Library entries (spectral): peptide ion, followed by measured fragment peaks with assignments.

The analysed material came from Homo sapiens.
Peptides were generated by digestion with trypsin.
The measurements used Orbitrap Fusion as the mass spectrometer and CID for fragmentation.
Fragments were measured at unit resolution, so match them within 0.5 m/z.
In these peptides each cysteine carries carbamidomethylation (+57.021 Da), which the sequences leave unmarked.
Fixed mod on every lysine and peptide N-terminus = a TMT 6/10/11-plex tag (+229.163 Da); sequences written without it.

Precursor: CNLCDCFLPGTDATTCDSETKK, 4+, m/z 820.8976
(376.3,5.7) [y1],
(400.2,8.2),
(463.8,27.2),
(554.8,31.8),
(555.7,9.2),
(570.3,5.6),
(583.5,7.7) [y6++],
(600.5,16.0),
(601.2,6.4),
(605.4,32.3),
(651.3,16.1),
(656.8,21.9),
(657.4,88.8) [y14+++],
(691.7,5.8),
(695.1,7.9),
(713.8,10.5) [y8++],
(754.9,6.7),
(762.0,6.9),
(766.8,6.5),
(777.5,5.6) [b4],
(786.3,12.5),
(791.6,6.0),
(794.3,7.2),
(795.5,12.5),
(799.6,11.9),
(800.5,12.1),
(801.5,6.0),
(803.3,6.1),
(804.2,6.0),
(806.5,6.8),
(809.6,8.2),
(812.4,15.7),
(847.0,14.8),
(848.0,5.8),
(857.6,10.6) [y11++],
(892.6,5.9),
(908.5,29.6),
(909.4,14.0),
(926.4,25.2),
(927.5,9.8),
(928.7,7.2),
(936.5,5.6) [y13++],
(961.3,5.4),
(963.6,20.7) [y4],
(969.7,26.2) [b15-H2O++],
(976.2,22.9) [y14-H2O++],
(977.2,8.0),
(985.3,100.0) [y14++],
(986.1,49.4),
(987.0,5.4),
(1036.8,7.4),
(1037.5,12.4),
(1041.8,6.2) [y15++],
(1165.5,14.5) [y6],
(1166.5,6.4) [y6 M+1],
(1178.7,8.7),
(1187.7,12.3),
(1199.4,8.7) [b7],
(1200.4,8.4),
(1209.5,10.8),
(1210.5,7.3),
(1312.6,17.2) [b8],
(1313.5,18.1),
(1314.5,9.0)
Probability correct: 99%

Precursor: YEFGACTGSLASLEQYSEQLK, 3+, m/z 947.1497
(313.2,1.6),
(376.2,22.6) [y1],
(377.2,2.4) [y1 M+1],
(489.4,11.0) [y2],
(490.3,1.8) [y2 M+1],
(593.0,1.6),
(617.3,6.7) [y3],
(618.4,2.0) [y3 M+1],
(649.4,3.1) [b10-H2O++],
(658.3,1.7),
(669.3,1.6) [b3],
(693.8,3.0) [b11++],
(694.4,1.6),
(729.0,2.5),
(737.5,1.9),
(746.4,4.1) [y4],
(785.1,5.9),
(786.0,1.7),
(797.4,3.3) [b5],
(815.3,1.9),
(833.5,8.9) [y5],
(834.5,4.0) [y5 M+1],
(858.7,4.3),
(911.5,1.5),
(913.8,1.6),
(922.4,2.3) [b15++],
(925.9,1.9),
(929.6,1.5),
(935.4,3.8),
(957.4,2.0) [b6],
(965.4,2.4),
(990.0,1.6),
(995.1,2.5) [b16-H2O++],
(996.5,6.9) [y6],
(997.5,2.8) [y6 M+1],
(1004.2,30.2) [b16++],
(1005.1,2.8),
(1047.8,4.4),
(1058.4,2.4) [b7],
(1102.8,2.3),
(1103.5,3.2),
(1115.4,1.7),
(1124.6,3.8) [y7],
(1125.6,1.7) [y7 M+1],
(1167.2,2.6) [b19-H2O++],
(1176.4,7.5),
(1177.1,2.2),
(1184.5,1.9),
(1202.6,1.7),
(1222.6,2.2),
(1223.9,4.5),
(1232.9,100.0) [b20++],
(1233.7,22.9),
(1253.6,4.7) [y8],
(1254.7,2.4) [y8 M+1],
(1315.6,4.0) [b10],
(1316.6,2.0) [b10 M+1],
(1386.6,7.0) [b11],
(1387.6,5.9) [b11 M+1],
(1473.6,2.5) [b12],
(1586.7,3.3) [b13],
(1587.7,3.9) [b13 M+1],
(1715.8,1.9) [b14],
(1716.8,2.2) [b14 M+1]
Probability correct: 99%

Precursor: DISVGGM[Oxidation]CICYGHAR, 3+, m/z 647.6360
(376.2,3.9),
(382.4,4.9),
(420.9,4.4),
(440.1,10.6) [y4],
(444.6,4.5),
(446.2,18.2),
(453.2,10.4) [b7++],
(455.9,4.1),
(458.3,4.2) [b2],
(461.8,6.2),
(478.6,3.8),
(487.7,6.6),
(518.7,8.5) [y8++],
(544.3,6.8),
(545.3,5.6),
(557.4,4.9),
(588.9,4.1),
(593.9,4.0),
(596.2,7.0),
(603.2,11.7) [y5],
(611.1,4.3),
(612.9,4.5),
(615.2,8.8),
(616.1,4.4),
(621.0,8.4) [y10++],
(622.6,4.0),
(624.7,9.8),
(626.3,100.0) [b4-H2O],
(627.2,6.3) [b4-H2O M+1],
(629.5,5.4),
(633.2,4.1),
(635.0,4.1),
(636.4,8.2),
(638.5,11.3),
(640.2,6.4),
(641.5,9.6) [parent-H2O+++],
(643.1,3.8),
(671.1,3.8),
(690.1,9.6),
(701.2,12.4),
(733.3,4.7),
(739.5,5.6),
(748.4,15.3),
(749.3,4.4),
(758.4,18.8) [b6],
(763.2,29.2) [y6],
(764.2,13.2) [y6 M+1],
(834.4,4.0),
(841.5,4.5),
(842.1,3.6),
(848.5,6.3) [b13++],
(854.4,3.7),
(876.3,6.9) [y7],
(884.1,10.0) [b14++],
(892.3,3.5),
(905.3,5.2) [b7],
(908.5,11.1),
(910.2,3.8),
(920.3,3.5),
(974.1,5.8),
(979.5,3.7),
(1065.4,4.2) [b8],
(1139.6,3.9),
(1178.3,4.7)
Probability correct: 99%

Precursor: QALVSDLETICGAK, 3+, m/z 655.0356
(289.0,1.9),
(332.6,5.3) [y4++],
(375.4,2.0),
(376.2,36.2) [y1],
(377.2,4.8) [y1 M+1],
(439.7,2.5) [y6++],
(447.2,7.4) [y2],
(457.2,2.2),
(475.3,4.1),
(476.2,2.3),
(478.5,1.8),
(489.2,2.2),
(490.4,2.0),
(504.3,20.3) [y3],
(505.3,2.6) [y3 M+1],
(508.2,2.1),
(543.3,3.2) [b8++],
(564.9,1.7),
(582.2,1.8),
(584.9,8.9) [b9-H2O++],
(588.4,2.6),
(590.5,1.7),
(593.8,12.1) [b9++],
(618.5,2.7) [y9++],
(620.0,1.9),
(627.3,2.1),
(628.3,2.2),
(633.9,2.6),
(636.9,3.9),
(640.6,4.1),
(641.4,100.0) [b4],
(642.7,6.6),
(643.4,3.2),
(644.3,1.7),
(646.0,12.2),
(646.6,4.0),
(647.3,1.7),
(648.9,10.8) [parent-H2O+++],
(663.2,3.1),
(664.3,34.5) [y4],
(665.2,7.6) [y4 M+1],
(684.9,5.2),
(686.0,1.8),
(702.4,2.7) [y11-H2O++],
(713.4,7.9),
(721.5,2.7) [b11-H2O++],
(730.4,18.6) [b11++],
(737.3,1.8),
(744.5,2.0),
(759.0,11.4) [b12++ or y12-H2O++],
(777.1,1.9),
(794.4,43.2) [b13++],
(816.3,1.8),
(852.4,2.0),
(878.3,1.9),
(915.4,1.9),
(933.4,2.4),
(993.6,1.8),
(1085.5,3.8) [b8],
(1094.5,3.1),
(1168.6,3.3) [b9-H2O],
(1186.7,2.7) [b9],
(1299.7,6.2) [b10],
(1300.6,2.0) [b10 M+1]
Probability correct: 99%

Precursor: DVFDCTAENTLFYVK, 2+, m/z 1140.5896
(376.3,23.0) [y1],
(444.2,17.1) [b2],
(475.2,26.1) [y2],
(591.4,25.6) [b3],
(638.4,28.7) [y3],
(639.3,19.4),
(706.3,73.1) [b4],
(707.4,41.8) [b4 M+1],
(785.5,29.5) [y4],
(786.5,23.4),
(899.6,25.6),
(923.7,25.0),
(968.4,16.8),
(981.2,15.4),
(1013.1,20.0),
(1026.1,26.1),
(1040.7,27.7),
(1063.1,19.1),
(1095.2,20.2),
(1101.1,18.5),
(1102.9,23.6),
(1107.6,40.0),
(1108.8,63.1),
(1110.8,20.5),
(1113.8,31.4) [y7],
(1114.6,18.8),
(1119.0,33.3),
(1120.0,26.2),
(1122.9,22.0),
(1132.2,27.8),
(1167.4,22.2) [b8],
(1168.5,23.9),
(1174.5,24.9),
(1175.6,19.8),
(1225.9,21.0),
(1242.7,18.4) [y8],
(1244.9,17.4),
(1254.8,18.1),
(1272.1,24.5),
(1273.1,22.8),
(1281.4,22.7),
(1282.3,15.5),
(1313.9,20.4) [y9],
(1325.8,19.7),
(1347.2,19.0),
(1357.9,18.5),
(1365.8,21.2),
(1383.6,22.8),
(1409.9,20.3),
(1415.1,36.0),
(1426.7,15.9),
(1428.1,32.1),
(1443.9,15.6),
(1451.5,15.4),
(1465.8,38.6),
(1467.2,16.5),
(1495.7,23.5) [b11],
(1574.8,53.3) [y11],
(1575.8,100.0),
(1642.8,26.1) [b12],
(1643.7,27.5) [b12 M+1],
(1690.8,27.0),
(1837.9,31.8),
(1905.8,31.0)
Probability correct: 99%